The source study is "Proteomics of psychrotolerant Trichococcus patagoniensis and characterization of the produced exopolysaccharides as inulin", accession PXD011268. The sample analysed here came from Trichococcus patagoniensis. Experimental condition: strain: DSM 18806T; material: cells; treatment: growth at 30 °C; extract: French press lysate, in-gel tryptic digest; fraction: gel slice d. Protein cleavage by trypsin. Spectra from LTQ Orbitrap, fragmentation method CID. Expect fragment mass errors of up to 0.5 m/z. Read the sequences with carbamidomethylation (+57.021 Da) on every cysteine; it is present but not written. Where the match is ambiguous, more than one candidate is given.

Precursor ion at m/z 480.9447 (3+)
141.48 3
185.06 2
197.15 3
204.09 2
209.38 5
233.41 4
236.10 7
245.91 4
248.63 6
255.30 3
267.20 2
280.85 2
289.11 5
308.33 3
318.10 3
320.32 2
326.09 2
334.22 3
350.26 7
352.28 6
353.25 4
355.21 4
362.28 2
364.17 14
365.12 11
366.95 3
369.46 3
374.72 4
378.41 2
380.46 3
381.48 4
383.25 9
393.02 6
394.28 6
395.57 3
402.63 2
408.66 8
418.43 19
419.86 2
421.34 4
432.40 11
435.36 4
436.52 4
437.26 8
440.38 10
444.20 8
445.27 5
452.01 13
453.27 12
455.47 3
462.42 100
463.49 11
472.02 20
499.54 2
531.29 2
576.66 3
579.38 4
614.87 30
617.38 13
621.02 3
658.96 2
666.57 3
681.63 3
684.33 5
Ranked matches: {"LVAEGIAKQLENR": "confident"}
Molecular formula: C62H109N19O20
Theoretical neutral mass: 1439.8096 Da
Error: +1.8 ppm
Source protein: Small ribosomal subunit protein uS3 (rpsC, A0A2T5IP89)
Taxon: Trichococcus patagoniensis
Precursor neutral mass: 1439.812 Da
Order taken from the database: L1-V2, A3-Q9, N12-R13
Peak identities:
141.48 3 unassigned
185.06 2 unassigned
197.15 3 unassigned
204.09 2 unassigned
209.38 5 unassigned
233.41 4 unassigned
236.10 7 unassigned
245.91 4 unassigned
248.63 6 unassigned
255.30 3 unassigned
267.20 2 unassigned
280.85 2 unassigned
289.11 5 y2
308.33 3 unassigned
318.10 3 unassigned
320.32 2 unassigned
326.09 2 unassigned
334.22 3 unassigned
350.26 7 unassigned
352.28 6 unassigned
353.25 4 unassigned
355.21 4 unassigned
362.28 2 unassigned
364.17 14 unassigned
365.12 11 unassigned
366.95 3 unassigned
369.46 3 unassigned
374.72 4 unassigned
378.41 2 unassigned
380.46 3 unassigned
381.48 4 unassigned
383.25 9 unassigned
393.02 6 unassigned
394.28 6 unassigned
395.57 3 unassigned
402.63 2 unassigned
408.66 8 unassigned
418.43 19 y3
419.86 2 unassigned
421.34 4 unassigned
432.40 11 unassigned
435.36 4 unassigned
436.52 4 unassigned
437.26 8 unassigned
440.38 10 unassigned
444.20 8 unassigned
445.27 5 unassigned
452.01 13 unassigned
453.27 12 unassigned
455.47 3 unassigned
462.42 100 unassigned
463.49 11 unassigned
472.02 20 unassigned
499.54 2 unassigned
531.29 2 y4
576.66 3 unassigned
579.38 4 unassigned
614.87 30 y11++
617.38 13 unassigned
621.02 3 unassigned
658.96 2 unassigned
666.57 3 unassigned
681.63 3 unassigned
684.33 5 unassigned